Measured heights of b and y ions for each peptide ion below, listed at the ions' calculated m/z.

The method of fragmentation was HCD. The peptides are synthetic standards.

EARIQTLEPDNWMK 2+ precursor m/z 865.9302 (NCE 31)
941.505 : 100 b_8
1267.628 : 45 b_11
790.355 : 41 y_6
1153.585 : 39 b_10
278.153 : 37 y_2
578.276 : 31 y_4
147.113 : 28 y_1
801.409 : 25 y_13++
727.357 : 23 b_12++
812.462 : 20 b_7
1453.707 : 16 b_12
464.233 : 15 y_3
1584.748 : 13 b_13
598.331 : 9 b_5
699.378 : 4 b_6
357.188 : 3 b_3
919.398 : 3 y_7
1032.482 : 3 y_8
1133.530 : 3 y_9
634.318 : 2 b_11++

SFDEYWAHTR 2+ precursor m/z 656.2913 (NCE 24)
670.342 : 100 y_5
1077.475 : 74 y_8
484.263 : 65 y_4
833.405 : 57 y_6
539.241 : 56 y_8++
413.226 : 38 y_3
350.135 : 34 b_3
479.177 : 30 b_4
235.108 : 28 b_2
276.167 : 27 y_2
962.448 : 27 y_7
481.728 : 25 y_7++
612.775 : 20 y_9++
642.241 : 18 b_5
1036.416 : 12 b_8
175.119 : 9 y_1
828.320 : 9 b_6
417.206 : 7 y_6++
899.357 : 7 b_7
1137.464 : 5 b_9
335.675 : 1 y_5++

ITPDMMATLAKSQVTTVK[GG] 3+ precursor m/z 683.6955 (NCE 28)
261.156 : 100 y_1
917.974 : 81 y_16++
215.139 : 58 b_2
360.224 : 33 y_2
562.320 : 18 y_4
461.272 : 16 y_3
1075.611 : 12 y_9
760.337 : 9 b_7
811.934 : 8 y_14++
876.479 : 8 y_7
1004.573 : 8 y_8
869.447 : 7 y_15++
645.375 : 6 y_11++
661.388 : 6 y_5
968.498 : 6 y_17++
1289.742 : 6 y_11
746.414 : 5 y_13++
1188.695 : 5 y_10
1360.779 : 5 y_12
680.893 : 4 y_12++
587.304 : 3 b_11++
845.431 : 3 b_16++
312.192 : 1 b_3

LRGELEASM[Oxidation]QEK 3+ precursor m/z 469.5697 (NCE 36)
456.257 : 100 b_4
569.341 : 49 b_5
698.383 : 38 b_6
638.281 : 26 y_5
709.319 : 22 y_6
551.249 : 11 y_4
404.214 : 8 y_3
147.113 : 7 y_1
270.192 : 7 b_2
276.155 : 7 y_2
769.420 : 6 b_7
228.632 : 4 b_4++
319.644 : 3 y_5++
327.214 : 3 b_3
838.361 : 2 y_7

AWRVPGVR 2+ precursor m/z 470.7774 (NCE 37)
175.119 : 100 y_1
428.262 : 88 y_4
527.330 : 55 y_5
667.367 : 49 b_6
414.225 : 41 b_3
258.124 : 35 b_2
766.436 : 20 b_7
513.293 : 17 b_4
342.219 : 10 y_6++
435.259 : 7 y_7++
331.209 : 5 y_3
214.634 : 2 y_4++
274.187 : 2 y_2